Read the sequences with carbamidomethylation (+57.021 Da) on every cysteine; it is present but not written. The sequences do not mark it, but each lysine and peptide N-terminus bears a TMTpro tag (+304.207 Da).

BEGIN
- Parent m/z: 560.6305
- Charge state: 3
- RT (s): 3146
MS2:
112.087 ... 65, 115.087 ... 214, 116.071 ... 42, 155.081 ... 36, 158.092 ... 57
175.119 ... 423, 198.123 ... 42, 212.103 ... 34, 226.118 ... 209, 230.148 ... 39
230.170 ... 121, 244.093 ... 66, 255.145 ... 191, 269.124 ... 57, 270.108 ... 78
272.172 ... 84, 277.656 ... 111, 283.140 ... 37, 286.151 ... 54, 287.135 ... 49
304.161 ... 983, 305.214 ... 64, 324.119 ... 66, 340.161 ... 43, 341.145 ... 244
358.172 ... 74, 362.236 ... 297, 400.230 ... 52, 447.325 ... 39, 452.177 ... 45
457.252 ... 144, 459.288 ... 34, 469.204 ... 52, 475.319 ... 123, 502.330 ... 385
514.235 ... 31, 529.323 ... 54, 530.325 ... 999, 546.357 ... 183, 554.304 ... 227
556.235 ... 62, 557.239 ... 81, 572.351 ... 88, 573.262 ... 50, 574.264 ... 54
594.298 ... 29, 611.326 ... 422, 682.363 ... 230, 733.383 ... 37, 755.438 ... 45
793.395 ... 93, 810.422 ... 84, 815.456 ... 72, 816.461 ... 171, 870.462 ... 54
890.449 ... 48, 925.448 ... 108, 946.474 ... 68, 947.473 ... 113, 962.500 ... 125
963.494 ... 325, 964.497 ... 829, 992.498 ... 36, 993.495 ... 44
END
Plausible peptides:
- GPAPQDQAGPGGAPR, 0.99
Mods: only the fixed ones
Chemical formula: C65[13C]7H115N21[15N]2O23
Calculated monoisotopic mass: 1678.8712 Da
Intensity explained: 53%
Bonds covered: 12 of 14
From protein: Putative lipid scramblase CLPTM1 (CLPTM1, O96005)
Taxon: Homo sapiens
Observed mass: 1678.870 Da
Assignments: y1+ at 175.12, y2+ at 272.17, y4+ at 400.23, y5+ at 457.25, y6+ at 554.30, y6++ at 277.66, y7+ at 611.33, y8+ at 682.36, y9+ at 810.42, y10+ at 925.45, b1+ at 362.24, b2+ at 459.29, b3+ at 530.33, b5+ at 755.44, b6+ at 870.46, y1-NH3+ at 158.09, y2-NH3+ at 255.15, y7-NH3+ at 594.30, y9-NH3+ at 793.40, a3+ at 502.33, internal GP at 155.08, internal PQ-CO at 198.12, internal GPG at 212.10, internal PQ at 226.12, internal QD at 244.09, internal GPGG at 269.12, internal AGPG at 283.14, internal PQD at 341.15, internal PQDQ at 469.20, imm. R-NH3 at 112.09, whole tag at 305.21

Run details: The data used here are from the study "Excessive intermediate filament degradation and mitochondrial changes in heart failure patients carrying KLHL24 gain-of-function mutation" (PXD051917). The sample is from Homo sapiens. The protease used was trypsin. Mass spectrometer: Orbitrap Exploris 480. Fragmentation method: HCD.